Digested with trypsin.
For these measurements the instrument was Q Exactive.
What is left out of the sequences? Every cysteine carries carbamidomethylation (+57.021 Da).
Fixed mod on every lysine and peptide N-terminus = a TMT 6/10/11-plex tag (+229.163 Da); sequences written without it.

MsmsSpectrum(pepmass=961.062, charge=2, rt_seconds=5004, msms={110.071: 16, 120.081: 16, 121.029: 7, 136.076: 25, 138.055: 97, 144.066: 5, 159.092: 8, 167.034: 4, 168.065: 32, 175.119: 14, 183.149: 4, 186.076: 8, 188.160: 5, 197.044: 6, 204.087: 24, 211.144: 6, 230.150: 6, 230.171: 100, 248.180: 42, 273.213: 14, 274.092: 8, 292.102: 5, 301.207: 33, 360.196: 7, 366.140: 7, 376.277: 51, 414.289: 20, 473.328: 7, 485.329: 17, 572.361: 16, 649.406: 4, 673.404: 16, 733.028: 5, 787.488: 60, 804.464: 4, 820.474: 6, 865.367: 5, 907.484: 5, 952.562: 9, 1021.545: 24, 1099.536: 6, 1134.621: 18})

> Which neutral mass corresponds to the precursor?
Multiplying (m/z − 1.00728) by 2 gives a neutral mass of 1920.109 Da.

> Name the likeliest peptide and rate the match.
AIASTFSNIPNSLK, very strong

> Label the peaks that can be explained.
120.081 (Imm-F), 230.171 (tag ion), 273.213 (a1), 301.207 (b1), 376.277 (y1), 414.289 (b2), 485.329 (b3), 572.361 (b4), 673.404 (b5), 787.488 (y5), 820.474 (b6), 952.562 (precursor-17^2), 1021.545 (b8), 1134.621 (b9)

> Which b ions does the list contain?
b1, b2, b3, b4, b5, b6, b8 and b9.